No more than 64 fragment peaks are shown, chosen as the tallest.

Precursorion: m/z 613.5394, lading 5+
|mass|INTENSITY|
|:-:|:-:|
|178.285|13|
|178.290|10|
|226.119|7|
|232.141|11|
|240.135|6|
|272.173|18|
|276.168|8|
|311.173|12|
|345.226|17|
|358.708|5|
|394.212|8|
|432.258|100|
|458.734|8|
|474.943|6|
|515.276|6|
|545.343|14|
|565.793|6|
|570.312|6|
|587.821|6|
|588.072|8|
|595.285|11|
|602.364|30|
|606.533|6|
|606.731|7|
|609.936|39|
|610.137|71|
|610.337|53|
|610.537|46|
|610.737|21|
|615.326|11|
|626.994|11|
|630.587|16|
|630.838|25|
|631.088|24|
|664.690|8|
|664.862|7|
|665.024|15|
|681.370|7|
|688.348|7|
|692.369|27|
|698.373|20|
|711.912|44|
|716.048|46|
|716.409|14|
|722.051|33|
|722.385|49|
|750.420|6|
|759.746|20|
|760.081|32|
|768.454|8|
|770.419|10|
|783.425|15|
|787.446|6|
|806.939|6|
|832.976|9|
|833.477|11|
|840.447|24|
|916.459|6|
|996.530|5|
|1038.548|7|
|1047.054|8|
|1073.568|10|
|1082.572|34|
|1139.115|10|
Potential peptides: {"KWRPQTFADVVGQEHVLTALANGLSLGR": "high"}
PTMs: none | Elemental formula: C137H219N41O39 | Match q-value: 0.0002 | Protein match: DNA polymerase III subunit tau (dnaX, P06710) | Location: 9-36 | Taxon: Escherichia coli | Observed mass: 3062.661 Da
Peak annotations: 226.119: internal PQ | 232.141: y2 | 345.226: y3 | 358.708: y7²⁺ | 432.258: y4 | 545.343: y5 | 565.793: b9²⁺ | 602.364: y6 | 609.936: parent-H2O⁵⁺ | 610.137: parent-NH3⁵⁺ | 610.337: parent-NH3⁵⁺+i | 610.537: parent-NH3⁵⁺+2i | 610.737: parent-NH3⁵⁺+3i | 615.326: b10²⁺ | 626.994: b16³⁺ | 664.690: b17³⁺ | 664.862: b11²⁺ | 665.024: b17³⁺+i | 698.373: b18³⁺ | 716.409: y7 | 722.051: b19³⁺ | 722.385: b19³⁺+i | 759.746: b20³⁺ | 760.081: b20³⁺+i | 770.419: y8-NH3 | 783.425: b21³⁺ | 787.446: y8 | 840.447: b23³⁺ | 996.530: b17²⁺ | 1038.548: b18-NH3²⁺ | 1047.054: b18²⁺ | 1073.568: b19-H2O²⁺ | 1082.572: b19²⁺ | 1139.115: b20²⁺

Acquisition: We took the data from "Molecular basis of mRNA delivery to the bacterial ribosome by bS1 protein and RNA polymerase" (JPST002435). The material is from Escherichia coli. Sample conditions: fraction: peptide SEC fraction 7. The sample was digested using trypsin. Fragmentation was carried out by HCD, with Orbitrap Fusion Lumos as the instrument.